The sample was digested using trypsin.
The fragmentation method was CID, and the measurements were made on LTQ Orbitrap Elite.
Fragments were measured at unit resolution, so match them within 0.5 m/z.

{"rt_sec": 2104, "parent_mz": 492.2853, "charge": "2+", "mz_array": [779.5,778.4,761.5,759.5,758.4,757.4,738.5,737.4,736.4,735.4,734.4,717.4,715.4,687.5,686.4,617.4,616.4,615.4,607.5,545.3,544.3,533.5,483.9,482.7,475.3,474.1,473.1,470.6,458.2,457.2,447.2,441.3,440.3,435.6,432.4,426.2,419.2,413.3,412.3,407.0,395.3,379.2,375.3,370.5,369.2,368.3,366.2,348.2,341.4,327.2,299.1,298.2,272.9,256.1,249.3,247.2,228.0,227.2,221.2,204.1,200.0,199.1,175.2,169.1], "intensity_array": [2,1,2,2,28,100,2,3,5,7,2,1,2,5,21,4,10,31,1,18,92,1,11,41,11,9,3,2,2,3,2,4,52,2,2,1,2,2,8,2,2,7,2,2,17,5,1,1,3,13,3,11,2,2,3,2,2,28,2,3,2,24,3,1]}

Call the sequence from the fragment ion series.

Precursor (2+) at m/z 492.2853: neutral mass 982.556 Da.

The y ions, taken from the C-terminus, build up from water plus a proton (19.018):
y1 175.2: +156.2 = R
y(n) 447.2: +272.0 = residues not identified by this step
y(n) 544.3: +97.1 = P
y(n) 615.4: +71.1 = A
y(n) 686.4: +71.0 = A
y(n) 757.4: +71.0 = A
From the last y ion to the intact peptide (MH+): 226.2 = a mass that would fit E + P, or L/I + L/I

We read the b series from the N-terminus, starting from a proton (1.007):
b2 227.2: +226.2 = a mass that would fit E + P, or L/I + L/I
b3 298.2: +71.0 = A
b4 369.2: +71.0 = A
b5 440.3: +71.1 = A

Reading, N- to C-terminus: [226.2 Da]AAAP[272.0 Da]R (unresolved stretches are given as masses).

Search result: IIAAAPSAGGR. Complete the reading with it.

226.2: II, 226.168 by calculation
272.0: SAGG, 272.112 by calculation
Total: 982.556 Da calculated, 982.556 Da from the precursor.

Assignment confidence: 99%
Fragment assignments: y9 757.4; y6 544.3; b5 440.3; y7 615.4; b2 227.2; y9 13C 758.4; a2 199.1; y8 686.4; y6 13C 545.3; b4 369.2; b3 298.2; y7 13C 616.4; a5 412.3; y9(2+) 379.2; y8 13C 687.5; b5 13C 441.3; a4 341.4; y1 175.2; y5 447.2